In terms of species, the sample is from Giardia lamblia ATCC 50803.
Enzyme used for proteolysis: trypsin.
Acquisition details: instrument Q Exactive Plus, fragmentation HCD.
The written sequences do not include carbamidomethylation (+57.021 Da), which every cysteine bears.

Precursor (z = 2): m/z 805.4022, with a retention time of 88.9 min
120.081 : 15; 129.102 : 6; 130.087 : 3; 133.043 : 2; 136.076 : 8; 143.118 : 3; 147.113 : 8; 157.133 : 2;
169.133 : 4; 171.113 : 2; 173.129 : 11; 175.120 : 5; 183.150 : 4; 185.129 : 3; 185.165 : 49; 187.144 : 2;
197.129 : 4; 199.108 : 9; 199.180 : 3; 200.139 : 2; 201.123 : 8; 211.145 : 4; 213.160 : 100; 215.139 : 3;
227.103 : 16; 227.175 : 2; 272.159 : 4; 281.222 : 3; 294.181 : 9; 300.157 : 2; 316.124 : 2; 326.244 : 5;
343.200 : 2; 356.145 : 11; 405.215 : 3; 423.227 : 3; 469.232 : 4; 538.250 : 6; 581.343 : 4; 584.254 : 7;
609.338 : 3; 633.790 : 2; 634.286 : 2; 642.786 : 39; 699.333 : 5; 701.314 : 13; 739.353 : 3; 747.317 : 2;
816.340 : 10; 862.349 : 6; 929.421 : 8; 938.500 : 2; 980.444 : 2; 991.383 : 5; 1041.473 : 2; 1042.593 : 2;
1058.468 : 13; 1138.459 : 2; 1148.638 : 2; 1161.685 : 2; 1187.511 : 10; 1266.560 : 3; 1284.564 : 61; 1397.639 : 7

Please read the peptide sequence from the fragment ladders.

Precursor m/z 805.4022 at 2+ works out to 1608.790 Da neutral mass.

y series, C-terminal end first, starting from the mass of water plus a proton (19.018):
y1 147.113: +128.095 = K
y2 294.181: +147.068 = F
y3 423.227: +129.046 = E
y4 538.250: +115.023 = D
y5 701.314: +163.064 = Y
y6 816.340: +115.026 = D
y7 929.421: +113.081 = L/I
y8 1058.468: +129.047 = E
y9 1187.511: +129.043 = E
y10 1284.564: +97.053 = P
y11 1397.639: +113.075 = L/I
MH+ minus the last y ion: 212.16 = perhaps L/I + V (order unknown)

For the b series, read from the N-terminus and start from a proton (1.007):
b2 213.160: +212.153 = perhaps L/I + V (order unknown)
b3 326.244: +113.084 = L/I

So far the sequence reads <212.153>LPEELDYDEFK, with masses in place of the unread parts. Read L as L or I.

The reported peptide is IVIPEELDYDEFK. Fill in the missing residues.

212.153 Da is IV, whose residues add up to 212.152.
Whole peptide: calculated 1608.792 Da, measured 1608.790.

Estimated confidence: almost certain, 99%
Peak annotations: 120.081 is immonium F, 129.102 is y1-H2O, 130.087 is y1-NH3, 136.076 is immonium Y, 147.113 is y1, 183.150 is int. IP-CO, 185.165 is a2, 199.108 is int. PE-CO, 211.145 is int. IP, 213.160 is b2, 227.103 is int. PE, 294.181 is y2, 326.244 is b3, 356.145 is int. PEE, 405.215 is y3-H2O, 423.227 is y3, 469.232 is int. IPEE, 538.250 is y4, 584.254 is int. PEELD, 642.786 is y10²⁺, 699.333 is y11²⁺, 701.314 is y5, 747.317 is int. PEELDY, 816.340 is y6, 929.421 is y7, 1058.468 is y8, 1187.511 is y9, 1266.560 is y10-H2O, 1284.564 is y10, 1397.639 is y11